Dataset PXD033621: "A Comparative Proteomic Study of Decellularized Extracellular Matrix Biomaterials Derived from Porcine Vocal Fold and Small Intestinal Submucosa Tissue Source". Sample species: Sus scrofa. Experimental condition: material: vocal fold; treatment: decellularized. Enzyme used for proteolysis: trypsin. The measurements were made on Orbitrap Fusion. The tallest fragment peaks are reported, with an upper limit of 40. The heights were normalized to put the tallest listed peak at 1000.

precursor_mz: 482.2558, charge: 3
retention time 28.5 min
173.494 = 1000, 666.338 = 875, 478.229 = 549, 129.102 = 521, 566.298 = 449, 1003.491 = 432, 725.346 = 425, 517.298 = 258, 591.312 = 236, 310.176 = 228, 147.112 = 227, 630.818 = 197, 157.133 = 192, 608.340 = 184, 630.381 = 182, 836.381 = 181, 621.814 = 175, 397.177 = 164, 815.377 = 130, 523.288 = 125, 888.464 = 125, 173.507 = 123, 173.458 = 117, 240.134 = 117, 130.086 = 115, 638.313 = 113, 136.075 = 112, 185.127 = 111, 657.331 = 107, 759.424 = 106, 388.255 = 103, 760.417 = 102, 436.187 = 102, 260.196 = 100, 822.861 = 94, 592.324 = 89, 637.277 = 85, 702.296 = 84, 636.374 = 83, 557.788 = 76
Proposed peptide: IAEKDEEIEQLK
Est. probability: 99%
Lower-ranked matches: nothing close
Mods: none
Formula: C62H105N15O24
Error: -0.1 ppm
Bond coverage: 11 of 11
Observed mass: 1443.746 Da
Fragment annotation:
- y1-H2O, 129.102
- y1-NH3, 130.086
- y1, 147.112
- a2, 157.133
- b2, 185.127
- y2, 260.196
- y3, 388.255
- y4, 517.298
- y9-NH3²⁺, 557.788
- y9²⁺, 566.298
- y10-H2O²⁺, 621.814
- y5, 630.381
- y10²⁺, 630.818
- y11-H2O²⁺, 657.331
- y11²⁺, 666.338
- y6, 759.424
- b7, 815.377
- y7, 888.464
- y8, 1003.491
Another precursor seems to contribute: KAYDLQSDNVYK, 3+, precursor 481.91. Ions: y2 310.176, b4 478.229, y4 523.288, b5 591.312, y5 638.313, y6 725.346